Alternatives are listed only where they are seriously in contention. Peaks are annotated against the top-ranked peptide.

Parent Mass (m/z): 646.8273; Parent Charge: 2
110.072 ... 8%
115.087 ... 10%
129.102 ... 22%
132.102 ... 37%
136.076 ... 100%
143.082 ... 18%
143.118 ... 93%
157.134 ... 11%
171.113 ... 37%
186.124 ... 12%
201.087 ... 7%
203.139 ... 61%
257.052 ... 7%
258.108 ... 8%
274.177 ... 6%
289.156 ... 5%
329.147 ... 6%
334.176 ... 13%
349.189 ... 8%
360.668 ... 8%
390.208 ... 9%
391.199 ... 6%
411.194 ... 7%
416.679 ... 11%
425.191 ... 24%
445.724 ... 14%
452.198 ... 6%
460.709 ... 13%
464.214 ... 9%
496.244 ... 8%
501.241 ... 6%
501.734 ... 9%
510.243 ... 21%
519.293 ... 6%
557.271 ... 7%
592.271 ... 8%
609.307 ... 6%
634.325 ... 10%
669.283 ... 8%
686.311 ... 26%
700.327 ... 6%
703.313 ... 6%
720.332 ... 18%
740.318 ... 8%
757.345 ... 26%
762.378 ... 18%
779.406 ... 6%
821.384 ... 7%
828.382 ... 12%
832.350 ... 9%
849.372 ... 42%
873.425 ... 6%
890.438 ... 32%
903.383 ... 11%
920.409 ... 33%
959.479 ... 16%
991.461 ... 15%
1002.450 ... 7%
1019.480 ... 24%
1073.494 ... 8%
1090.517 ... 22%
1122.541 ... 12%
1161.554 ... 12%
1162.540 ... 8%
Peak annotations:
m/z 115.087: internal-AA-28
m/z 132.102: y1
m/z 136.076: immonium Y
m/z 143.082: internal-AA
m/z 143.118: a2
m/z 171.113: b2
m/z 186.124: internal-GK
m/z 201.087: internal-EA
m/z 203.139: y2
m/z 258.108: internal-QE
m/z 274.177: y3
m/z 329.147: internal-QEA
m/z 334.176: b3
m/z 349.189: internal-YGK
m/z 391.199: b4
m/z 445.724: b8^2
m/z 464.214: internal-YGKD
m/z 501.241: b9-18^2
m/z 501.734: b9-17^2
m/z 510.243: b9^2
m/z 519.293: b5
m/z 609.307: y11-18^2
m/z 634.325: b6
m/z 762.378: b7
m/z 890.438: b8
m/z 959.479: y9
m/z 1002.450: b9-17
m/z 1019.480: b9
m/z 1073.494: b10-17
m/z 1090.517: b10
m/z 1122.541: y10
m/z 1161.554: b11
Likeliest peptide: GLYGKDQQEAAL
Assignment confidence: firm
Alternatives: n/a
Formula: C56H89N15O20
Calculated mass: 1291.6408 Da
Precursor error: -0.6 ppm
Explained intensity: 62%
Cleavages seen: 10 of 11
Species: Homo sapiens
Stretches of unproven order: G1-L2

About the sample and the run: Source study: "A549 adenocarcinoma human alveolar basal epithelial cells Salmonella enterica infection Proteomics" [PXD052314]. The study covers Escherichia coli and Homo sapiens. Recorded for this sample: strain: A549; material: cells. Enzyme field: none; sample not digested. The spectra come from Orbitrap Exploris 480, and fragmentation was by HCD.